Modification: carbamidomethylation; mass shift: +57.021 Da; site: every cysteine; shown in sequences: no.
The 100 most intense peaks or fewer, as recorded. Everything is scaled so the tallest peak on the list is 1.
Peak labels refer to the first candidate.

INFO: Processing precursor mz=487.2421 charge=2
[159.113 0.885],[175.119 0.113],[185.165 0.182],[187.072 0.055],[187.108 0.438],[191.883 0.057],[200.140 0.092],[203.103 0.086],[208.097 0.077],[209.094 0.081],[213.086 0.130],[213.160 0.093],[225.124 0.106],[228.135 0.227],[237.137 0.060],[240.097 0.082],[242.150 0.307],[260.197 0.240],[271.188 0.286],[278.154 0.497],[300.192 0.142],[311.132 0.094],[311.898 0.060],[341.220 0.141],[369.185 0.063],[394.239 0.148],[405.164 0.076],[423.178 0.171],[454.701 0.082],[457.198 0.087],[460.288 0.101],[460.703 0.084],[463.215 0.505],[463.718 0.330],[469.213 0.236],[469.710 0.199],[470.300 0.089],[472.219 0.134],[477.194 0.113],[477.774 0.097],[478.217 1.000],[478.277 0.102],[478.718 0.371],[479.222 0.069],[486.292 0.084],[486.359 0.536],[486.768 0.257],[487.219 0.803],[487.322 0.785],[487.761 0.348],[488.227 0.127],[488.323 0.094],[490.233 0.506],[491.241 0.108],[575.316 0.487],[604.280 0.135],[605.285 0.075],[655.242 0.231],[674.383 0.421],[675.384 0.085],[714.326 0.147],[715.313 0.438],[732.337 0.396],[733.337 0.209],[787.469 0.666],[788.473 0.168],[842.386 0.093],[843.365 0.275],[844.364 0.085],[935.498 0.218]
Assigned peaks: y2 = 278.154, y4 = 490.233, y5 = 604.280, y6 = 732.337, b2 = 242.150, y4-H2O = 472.219, y6-H2O = 714.326, y6-NH3 = 715.313, y7-H2O = 842.386, y7-NH3 = 843.365, b2-NH3 = 225.124, y4 13C = 491.241, y5 13C = 605.285, y6 13C = 733.337, y7-NH3 13C = 844.364
Sequences that fit:
1) LQQNPDMK, 99%
Modifications: none
Molecular formula: C40H68N12O14S
Monoisotopic mass: 972.4699 Da
Bonds covered: 4 of 7
Protein match: sulfiredoxin (aq_499, O66789)
Residues: 127-134
Species: Aquifex aeolicus
Residues whose order the peaks leave open: L1-Q2, P5-D6, M7-K8

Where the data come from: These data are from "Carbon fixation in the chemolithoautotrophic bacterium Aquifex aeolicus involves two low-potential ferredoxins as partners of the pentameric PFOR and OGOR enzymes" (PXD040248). The analysed material came from Aquifex aeolicus. The sample: strain: VF5; material: cells; medium: SME mineral medium with thiosulfate under H2/CO2; time: late exponential phase; extract: total protein extract (5% SDS), S-Trap digestion. The proteins were cleaved with trypsin. Instrument: Q Exactive (fragmentation by HCD).